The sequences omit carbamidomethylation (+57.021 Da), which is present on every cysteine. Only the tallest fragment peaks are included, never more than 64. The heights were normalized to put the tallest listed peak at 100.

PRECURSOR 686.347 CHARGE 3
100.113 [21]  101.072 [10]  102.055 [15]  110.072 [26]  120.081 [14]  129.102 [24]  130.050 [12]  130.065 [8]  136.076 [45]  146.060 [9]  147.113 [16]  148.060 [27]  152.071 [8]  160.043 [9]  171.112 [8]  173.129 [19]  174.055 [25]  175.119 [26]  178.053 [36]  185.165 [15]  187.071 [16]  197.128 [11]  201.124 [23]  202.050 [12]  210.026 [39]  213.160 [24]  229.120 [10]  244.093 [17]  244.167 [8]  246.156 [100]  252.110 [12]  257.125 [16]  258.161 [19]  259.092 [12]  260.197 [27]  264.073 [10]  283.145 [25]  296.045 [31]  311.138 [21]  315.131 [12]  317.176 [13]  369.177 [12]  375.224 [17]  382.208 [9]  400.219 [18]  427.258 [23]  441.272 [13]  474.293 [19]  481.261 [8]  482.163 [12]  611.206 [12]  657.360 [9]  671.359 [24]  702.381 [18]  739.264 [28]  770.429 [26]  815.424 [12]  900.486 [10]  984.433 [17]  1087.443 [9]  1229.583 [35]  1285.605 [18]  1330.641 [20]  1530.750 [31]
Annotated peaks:
175.119 y1 +R
246.156 y2 +A
671.359 y6
1229.583 y12
1330.641 y13 +T
1530.750 y15 +TV
315.131 b4
101.072 a2
244.093 int. GEG
102.055 imm E
Peptide: AGEGLVTVTPTTGSDGRPDAR
Confidence: 0.90
Modified residues: none
Formula: C84H141N27O33
Share of listed intensity explained: 24%
Bonds covered: 7 of 20
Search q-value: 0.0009
Protein: Dipeptidyl peptidase 3 (Dpp3, Q99KK7)
Protein's organism: Mus musculus
Neutral mass: 2056.019 Da
Cleavage: one end was not made by the enzyme

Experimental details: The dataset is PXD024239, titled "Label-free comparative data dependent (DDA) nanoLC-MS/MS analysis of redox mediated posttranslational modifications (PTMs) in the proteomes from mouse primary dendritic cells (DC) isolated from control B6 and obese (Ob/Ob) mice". Species sampled: Mus musculus. Cleavage enzyme: trypsin. The experiment used Q Exactive HF as its mass spectrometer.